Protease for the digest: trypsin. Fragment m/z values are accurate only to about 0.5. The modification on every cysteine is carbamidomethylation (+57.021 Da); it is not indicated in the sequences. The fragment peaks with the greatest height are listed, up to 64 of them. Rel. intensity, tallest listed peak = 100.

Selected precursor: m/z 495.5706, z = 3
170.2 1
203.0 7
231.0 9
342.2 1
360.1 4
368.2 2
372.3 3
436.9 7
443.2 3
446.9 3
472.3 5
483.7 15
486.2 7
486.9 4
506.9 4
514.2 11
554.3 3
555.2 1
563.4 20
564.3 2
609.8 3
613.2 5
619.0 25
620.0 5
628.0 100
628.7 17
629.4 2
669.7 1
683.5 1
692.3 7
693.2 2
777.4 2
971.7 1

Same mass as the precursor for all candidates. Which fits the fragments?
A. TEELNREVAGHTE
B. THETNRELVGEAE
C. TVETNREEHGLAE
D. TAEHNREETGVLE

A, which is TEELNREVAGHTE.

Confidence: near certain, 99%
Assignments: 203.0 a2 | 231.0 b2 | 360.1 b3 | 368.2 y3-H2O | 372.3 b6++ | 436.9 b7++ | 443.2 y4 | 486.2 b8++ | 506.9 y9++ | 514.2 y5 | 554.3 y10-H2O++ | 563.4 y10++ | 609.8 b11-H2O++ | 613.2 y6 | 619.0 b11++ or y11-H2O++ | 628.0 y11++ | 692.3 y12++